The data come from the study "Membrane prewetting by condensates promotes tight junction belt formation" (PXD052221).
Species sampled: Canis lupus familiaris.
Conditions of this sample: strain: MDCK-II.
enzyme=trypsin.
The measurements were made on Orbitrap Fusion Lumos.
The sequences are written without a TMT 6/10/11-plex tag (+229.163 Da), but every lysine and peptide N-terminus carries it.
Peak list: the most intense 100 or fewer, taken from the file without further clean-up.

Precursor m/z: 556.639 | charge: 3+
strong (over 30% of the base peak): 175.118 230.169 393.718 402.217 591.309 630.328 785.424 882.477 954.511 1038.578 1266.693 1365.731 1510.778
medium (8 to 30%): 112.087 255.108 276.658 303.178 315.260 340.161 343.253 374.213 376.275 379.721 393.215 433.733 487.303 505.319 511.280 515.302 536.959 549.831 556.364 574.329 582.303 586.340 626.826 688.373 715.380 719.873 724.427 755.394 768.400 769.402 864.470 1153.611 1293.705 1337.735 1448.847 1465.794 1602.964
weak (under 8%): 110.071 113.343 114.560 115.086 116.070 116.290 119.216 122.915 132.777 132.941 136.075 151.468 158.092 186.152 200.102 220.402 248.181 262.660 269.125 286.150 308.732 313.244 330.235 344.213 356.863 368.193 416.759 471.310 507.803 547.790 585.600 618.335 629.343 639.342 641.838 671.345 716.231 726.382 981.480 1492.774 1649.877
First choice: GDLDRPPNSLAQR
Posterior probability: 0.99
Molecular formula: C67[13C]4H119N22[15N]O23 | Intensity explained: 59% | Bond coverage: 11 of 12 | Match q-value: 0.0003 | Residues the ladder does not order: G1-D2
Matched peaks:
112.09 → immonium R-17
158.09 → y1-17
175.12 → y1
200.10 → int(AQ)
230.17 → cleaved tag
286.15 → y2-17
303.18 → y2
374.21 → y3
393.22 → y7(2+)
393.72 → b5(2+)
402.22 → b2
433.73 → b6-17(2+)
487.30 → y4
511.28 → y9-17(2+)
515.30 → b3
547.79 → b8(2+)
574.33 → y5
582.30 → b9-18(2+)
591.31 → b9(2+)
630.33 → b4
639.34 → b10-17(2+)
671.35 → y6-17
688.37 → y6
768.40 → y7-17
769.40 → b5-17
785.42 → y7
864.47 → y8-18
882.48 → y8
1038.58 → y9
1153.61 → y10
1266.69 → y11
1337.74 → a11
1365.73 → b11